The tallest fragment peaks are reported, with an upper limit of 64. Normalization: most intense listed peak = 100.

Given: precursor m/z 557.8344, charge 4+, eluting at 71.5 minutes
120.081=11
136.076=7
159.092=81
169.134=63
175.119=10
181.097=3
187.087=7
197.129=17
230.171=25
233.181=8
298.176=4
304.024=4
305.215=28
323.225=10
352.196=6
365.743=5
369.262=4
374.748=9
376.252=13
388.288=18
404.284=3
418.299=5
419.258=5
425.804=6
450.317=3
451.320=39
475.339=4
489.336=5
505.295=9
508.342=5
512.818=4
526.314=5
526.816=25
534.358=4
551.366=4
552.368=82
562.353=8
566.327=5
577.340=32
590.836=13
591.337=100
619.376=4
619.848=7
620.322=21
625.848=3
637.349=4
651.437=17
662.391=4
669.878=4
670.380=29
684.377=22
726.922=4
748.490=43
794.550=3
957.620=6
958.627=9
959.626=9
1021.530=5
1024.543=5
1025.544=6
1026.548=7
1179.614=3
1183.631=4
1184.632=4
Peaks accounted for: 451.320 is y1 +K[+304.2071], 552.368 is y2 +T, 651.437 is y3 +V, 748.490 is y4 +P, 374.748 is y4^2, 376.252 is b1 +[+304.2071]-A, 505.295 is b2 +E, 620.322 is b3 +D, 526.816 is b4^2 +K[+304.2071], 591.337 is b5^2 +E, 684.377 is b6^2 +W, 534.358 is y2-H2O, 365.743 is y4-H2O^2, 169.134 is int(PV-CO), 197.129 is int(PV), 298.176 is int(PVT), 562.353 is int(K[+304.2071]E), 159.092 is imm. W, 305.215 is cleaved tag
Proposed peptide: [+304.2071]-AEDK[+304.2071]EWIPVTK[+304.2071] 0.99
Theoretical neutral mass: 2227.3034 Da | Mass error: +2.3 ppm | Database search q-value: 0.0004 | Residues whose order the peaks leave open: none

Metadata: Species of origin: Rattus norvegicus. Sample details: strain: Wistar (RjHan:WI), male; material: liver; fraction: 1. Enzyme: trypsin. The measurements used Q Exactive HF as the mass spectrometer and HCD for fragmentation.